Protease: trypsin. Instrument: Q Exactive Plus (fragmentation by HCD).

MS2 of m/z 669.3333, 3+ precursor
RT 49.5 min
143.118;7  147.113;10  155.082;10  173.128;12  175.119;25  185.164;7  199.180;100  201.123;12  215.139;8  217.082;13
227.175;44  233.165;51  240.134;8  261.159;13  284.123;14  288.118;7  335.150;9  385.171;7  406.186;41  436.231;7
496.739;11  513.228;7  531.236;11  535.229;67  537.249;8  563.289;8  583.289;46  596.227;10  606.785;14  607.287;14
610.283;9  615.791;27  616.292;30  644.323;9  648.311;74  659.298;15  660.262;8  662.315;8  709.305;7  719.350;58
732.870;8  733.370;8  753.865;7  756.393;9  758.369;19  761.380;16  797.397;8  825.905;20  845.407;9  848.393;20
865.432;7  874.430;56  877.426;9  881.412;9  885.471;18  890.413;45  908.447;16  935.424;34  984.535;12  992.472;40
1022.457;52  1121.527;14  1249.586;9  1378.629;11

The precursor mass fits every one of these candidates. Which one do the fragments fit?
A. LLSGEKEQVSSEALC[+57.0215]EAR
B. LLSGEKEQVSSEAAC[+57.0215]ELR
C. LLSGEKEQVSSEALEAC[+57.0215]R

Answer C: LLSGEKEQVSSEALEAC[+57.0215]R. The b and y ions that match come to 16 for A, 15 for B and 18 for C.

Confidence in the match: very high
Identified fragments:
173.13: internal-LS-CO
175.12: y1
199.18: a2
201.12: internal-LS
217.08: internal-SE
227.18: b2
288.12: internal-SEA
335.15: y2
406.19: y3
535.23: y4
616.29: y11-H2O++
644.32: b12++
648.31: y5
719.35: y6
753.87: y13++
848.39: y7
881.41: y16-H2O++
885.47: b8
890.41: y16++
935.42: y8
984.54: b9
1022.46: y9
1121.53: y10
1249.59: y11
1378.63: y12